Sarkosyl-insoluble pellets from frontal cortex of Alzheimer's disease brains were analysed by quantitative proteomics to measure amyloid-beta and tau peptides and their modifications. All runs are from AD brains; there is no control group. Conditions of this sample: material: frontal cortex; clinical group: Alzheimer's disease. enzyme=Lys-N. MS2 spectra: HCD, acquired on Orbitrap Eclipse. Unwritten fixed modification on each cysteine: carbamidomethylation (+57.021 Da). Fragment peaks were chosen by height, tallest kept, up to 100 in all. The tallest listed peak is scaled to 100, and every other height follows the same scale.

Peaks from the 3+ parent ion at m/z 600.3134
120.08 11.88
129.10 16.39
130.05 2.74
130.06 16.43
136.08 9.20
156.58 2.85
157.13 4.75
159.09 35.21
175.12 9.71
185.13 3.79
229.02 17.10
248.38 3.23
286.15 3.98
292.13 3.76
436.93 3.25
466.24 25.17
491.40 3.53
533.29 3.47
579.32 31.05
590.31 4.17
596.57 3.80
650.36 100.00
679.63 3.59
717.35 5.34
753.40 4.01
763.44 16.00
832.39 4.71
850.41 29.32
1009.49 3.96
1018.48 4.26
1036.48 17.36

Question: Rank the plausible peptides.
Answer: KWFATTDWIAIYQR
Posterior probability: 0.99

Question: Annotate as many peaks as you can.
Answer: 120.08 F immonium, 136.08 Y immonium, 157.13 int(IA-28), 159.09 W immonium, 175.12 y1, 185.13 int(IA), 286.15 y2-17, 292.13 int(YQ), 466.24 y3, 533.29 b4, 579.32 y4, 650.36 y5, 763.44 y6, 832.39 b7-18, 850.41 b7, 1018.48 b8-18, 1036.48 b8

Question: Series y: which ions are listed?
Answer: y1, y3, y4, y5 and y6.

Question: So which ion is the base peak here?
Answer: The peak at m/z 650.36 comes from y5, that is, the last 5 residues (AIYQR), charge 1+.